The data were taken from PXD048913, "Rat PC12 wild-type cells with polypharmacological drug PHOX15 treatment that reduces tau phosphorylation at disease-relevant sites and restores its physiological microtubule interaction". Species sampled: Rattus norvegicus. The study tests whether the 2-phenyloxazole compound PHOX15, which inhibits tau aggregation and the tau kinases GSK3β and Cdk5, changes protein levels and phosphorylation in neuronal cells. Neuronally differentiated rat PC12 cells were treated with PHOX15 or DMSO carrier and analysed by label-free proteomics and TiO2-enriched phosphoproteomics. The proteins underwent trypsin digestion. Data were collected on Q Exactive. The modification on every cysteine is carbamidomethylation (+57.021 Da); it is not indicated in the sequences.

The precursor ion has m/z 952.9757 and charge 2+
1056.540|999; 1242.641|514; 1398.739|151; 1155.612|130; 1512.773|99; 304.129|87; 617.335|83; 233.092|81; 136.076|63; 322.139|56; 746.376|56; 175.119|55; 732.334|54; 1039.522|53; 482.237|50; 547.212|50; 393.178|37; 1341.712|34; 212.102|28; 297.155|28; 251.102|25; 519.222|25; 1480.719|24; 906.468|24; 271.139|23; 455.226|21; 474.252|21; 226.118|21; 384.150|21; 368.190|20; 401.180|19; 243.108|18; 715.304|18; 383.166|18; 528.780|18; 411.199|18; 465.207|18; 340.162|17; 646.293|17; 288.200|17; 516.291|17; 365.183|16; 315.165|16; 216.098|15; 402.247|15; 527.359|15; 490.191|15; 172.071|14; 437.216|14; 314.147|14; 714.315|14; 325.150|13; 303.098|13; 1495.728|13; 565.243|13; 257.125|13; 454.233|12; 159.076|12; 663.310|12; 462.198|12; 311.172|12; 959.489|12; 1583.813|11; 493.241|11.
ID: YSAANGVSVPNVETNNLR (0.99)
PTMs: none; Share of listed intensity explained: 85%; Cleavages seen: 15 of 17; Precursor neutral mass: 1903.937 Da
Peaks accounted for: 136.076: immonium Y; 159.076: int(SA); 172.071: int(NG); 175.119: y1; 212.102: int(PN); 216.098: int(TN); 233.092: b2-H2O; 243.108: int(ANG); 251.102: b2; 257.125: int(AAN); 271.139: int(NGV); 288.200: y2; 304.129: b3-H2O; 311.172: int(VPN); 314.147: int(AANG); 322.139: b3; 365.183: a4; 393.178: b4; 402.247: y3; 490.191: b5-NH3; 516.291: y4; 528.780: y9 2+; 547.212: b6-NH3; 617.335: y5; 663.310: b7; 732.334: b8-H2O; 746.376: y6; 959.489: y8; 1039.522: y9-NH3; 1056.540: y9; 1155.612: y10; 1242.641: y11; 1341.712: y12; 1398.739: y13; 1512.773: y14; 1583.813: y15